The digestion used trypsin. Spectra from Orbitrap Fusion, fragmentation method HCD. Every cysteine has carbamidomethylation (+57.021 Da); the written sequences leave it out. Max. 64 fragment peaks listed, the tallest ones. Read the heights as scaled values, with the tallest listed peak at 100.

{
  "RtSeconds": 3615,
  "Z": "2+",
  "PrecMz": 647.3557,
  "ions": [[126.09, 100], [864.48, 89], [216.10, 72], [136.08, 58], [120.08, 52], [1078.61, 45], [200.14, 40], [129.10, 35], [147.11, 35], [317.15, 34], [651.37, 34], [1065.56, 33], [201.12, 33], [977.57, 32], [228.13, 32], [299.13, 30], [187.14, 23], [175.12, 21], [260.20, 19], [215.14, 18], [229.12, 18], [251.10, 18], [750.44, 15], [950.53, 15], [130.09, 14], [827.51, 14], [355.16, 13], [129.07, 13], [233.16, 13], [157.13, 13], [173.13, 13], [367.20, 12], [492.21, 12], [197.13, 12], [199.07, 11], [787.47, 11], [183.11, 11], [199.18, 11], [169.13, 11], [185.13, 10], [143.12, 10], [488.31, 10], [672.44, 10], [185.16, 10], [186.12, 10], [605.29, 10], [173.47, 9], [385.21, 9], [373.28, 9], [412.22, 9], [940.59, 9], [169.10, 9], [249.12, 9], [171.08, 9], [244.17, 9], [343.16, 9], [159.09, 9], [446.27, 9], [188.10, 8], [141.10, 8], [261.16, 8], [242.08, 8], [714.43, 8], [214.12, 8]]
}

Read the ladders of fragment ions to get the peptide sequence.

Since the precursor at m/z 647.3557 has charge 2+, its neutral mass is 1292.697 Da.

y ions read from the C-terminal end; the starting point is water plus a proton (19.018):
y1 147.11: +128.09 = K
y2 260.20: +113.09 = L/I
y3 373.28: +113.08 = L/I
y4 488.31: +115.03 = D
y5 651.37: +163.06 = Y
y6 750.44: +99.07 = V
y7 864.48: +114.04 = N
y8 977.57: +113.09 = L/I
y9 1078.61: +101.04 = T
Going from the last y ion to the whole peptide (MH+): 215.09 = a gap, perhaps N + T, or Q + S

The b series goes from the N-terminus, and its starting value is a proton (1.007):
b2 216.10: +215.09 = a gap, perhaps N + T, or Q + S
b3 317.15: +101.05 = T

Result: [215.09 Da]TLNVYDLLK, incomplete where a mass is shown. Read L as L or I.

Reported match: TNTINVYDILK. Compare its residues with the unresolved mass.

Gap 215.09 -> TN (215.091)
Its calculated mass is 1292.698 Da, and the precursor gives 1292.697.

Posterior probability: 0.99
Ion assignments:
m/z 129.10: y1-H2O
m/z 130.09: y1-NH3
m/z 136.08: Imm-Y
m/z 147.11: y1
m/z 186.12: int NV-CO
m/z 187.14: int TI-CO
m/z 188.10: a2
m/z 197.13: int TI-H2O
m/z 199.07: b2-NH3
m/z 200.14: int IN-CO
m/z 201.12: int DI-CO
m/z 214.12: int NV
m/z 215.14: int TI
m/z 216.10: b2
m/z 228.13: int IN
m/z 229.12: int DI
m/z 260.20: y2
m/z 299.13: b3-H2O
m/z 317.15: b3
m/z 373.28: y3
m/z 412.22: b4-H2O
m/z 488.31: y4
m/z 492.21: int NVYD
m/z 651.37: y5
m/z 750.44: y6
m/z 864.48: y7
m/z 977.57: y8
m/z 1078.61: y9